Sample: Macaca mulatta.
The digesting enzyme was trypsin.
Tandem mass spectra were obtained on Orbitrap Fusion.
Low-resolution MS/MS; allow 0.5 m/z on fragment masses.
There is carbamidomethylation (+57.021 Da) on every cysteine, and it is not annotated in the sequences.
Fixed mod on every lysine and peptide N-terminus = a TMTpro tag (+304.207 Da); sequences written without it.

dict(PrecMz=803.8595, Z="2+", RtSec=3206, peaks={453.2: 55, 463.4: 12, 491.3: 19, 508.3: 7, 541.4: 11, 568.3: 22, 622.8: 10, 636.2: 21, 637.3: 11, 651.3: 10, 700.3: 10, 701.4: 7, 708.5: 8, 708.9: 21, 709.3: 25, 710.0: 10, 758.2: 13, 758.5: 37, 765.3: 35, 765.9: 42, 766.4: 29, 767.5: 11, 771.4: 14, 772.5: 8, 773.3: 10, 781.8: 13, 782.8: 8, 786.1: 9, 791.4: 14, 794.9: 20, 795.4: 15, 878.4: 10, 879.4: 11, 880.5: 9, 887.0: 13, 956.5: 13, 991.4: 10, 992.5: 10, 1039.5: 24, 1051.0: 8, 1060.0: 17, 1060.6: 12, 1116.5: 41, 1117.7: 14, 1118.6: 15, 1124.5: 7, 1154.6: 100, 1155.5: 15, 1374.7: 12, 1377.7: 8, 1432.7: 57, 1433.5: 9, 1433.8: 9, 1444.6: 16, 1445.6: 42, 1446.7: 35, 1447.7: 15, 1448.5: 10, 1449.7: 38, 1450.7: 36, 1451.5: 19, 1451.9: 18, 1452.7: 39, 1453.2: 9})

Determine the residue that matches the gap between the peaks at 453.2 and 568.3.
The observed gap, 115.1, agrees with the residue mass of aspartate (D), 115.0.

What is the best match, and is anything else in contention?
WCGTTEDYDR (confident)

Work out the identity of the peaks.
453.2: y(3)
463.4: a(1)
491.3: b(1)
568.3: y(4)
651.3: b(2)
708.5: b(3)
791.4: b(4)-H2O
794.9: prec-H2O 2+
956.5: y(8)
1039.5: b(6)
1116.5: y(9)
1117.7: y(9) isotope
1154.6: b(7)
1155.5: b(7) isotope
1432.7: b(9)

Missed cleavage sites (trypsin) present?
No missed cleavages.

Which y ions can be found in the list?
y3, y4, y8 and y9.